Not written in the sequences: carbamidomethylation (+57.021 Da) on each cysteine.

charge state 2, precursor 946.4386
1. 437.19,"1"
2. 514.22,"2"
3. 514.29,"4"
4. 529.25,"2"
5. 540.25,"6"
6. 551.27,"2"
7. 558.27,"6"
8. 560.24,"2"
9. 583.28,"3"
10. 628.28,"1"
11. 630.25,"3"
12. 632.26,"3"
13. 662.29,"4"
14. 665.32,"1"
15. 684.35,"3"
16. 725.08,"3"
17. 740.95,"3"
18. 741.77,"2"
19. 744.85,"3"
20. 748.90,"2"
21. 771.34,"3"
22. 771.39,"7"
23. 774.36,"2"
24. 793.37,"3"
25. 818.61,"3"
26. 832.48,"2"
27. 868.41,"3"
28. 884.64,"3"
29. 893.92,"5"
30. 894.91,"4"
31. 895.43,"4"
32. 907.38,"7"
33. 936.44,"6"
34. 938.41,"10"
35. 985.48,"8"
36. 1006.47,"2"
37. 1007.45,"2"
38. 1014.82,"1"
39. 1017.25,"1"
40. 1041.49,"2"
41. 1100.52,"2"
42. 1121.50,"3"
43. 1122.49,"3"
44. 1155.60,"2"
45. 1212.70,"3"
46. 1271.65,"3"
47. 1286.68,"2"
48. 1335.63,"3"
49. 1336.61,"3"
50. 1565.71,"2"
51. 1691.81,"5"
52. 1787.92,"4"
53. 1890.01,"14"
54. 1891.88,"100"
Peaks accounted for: {"437.19": "y3 +M[+15.9949]DR", "907.38": "y7", "1006.47": "y8 +V", "1121.50": "y9 +D", "1335.63": "y10 +K[+86.0368]", "1691.81": "y13 +QEV", "771.39": "b6", "985.48": "b8 +DV", "1100.52": "b9 +D", "774.36": "y6-H2O", "868.41": "b7-H2O", "793.37": "b13-NH3++", "1891.88": "prec"}
Peptide matches:
  EAQEVK[+86.0368]DVDQNLM[+15.9949]DR, probability 90%
PTMs: hydroxyisobutyrylation on K6 and oxidation on M13 | Calculated monoisotopic mass: 1890.8629 Da | Share of listed intensity explained: 52% | Bonds covered: 7 of 14 | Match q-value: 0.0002 | Observed mass: 1890.863 Da

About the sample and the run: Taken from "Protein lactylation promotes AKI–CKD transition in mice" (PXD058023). The sample derives from Mus musculus. Sample details: material: kidney. Peptides were generated by digestion with trypsin. Which instrument? timsTOF Pro. The software merged each recognised isotope cluster into one peak at charge 1.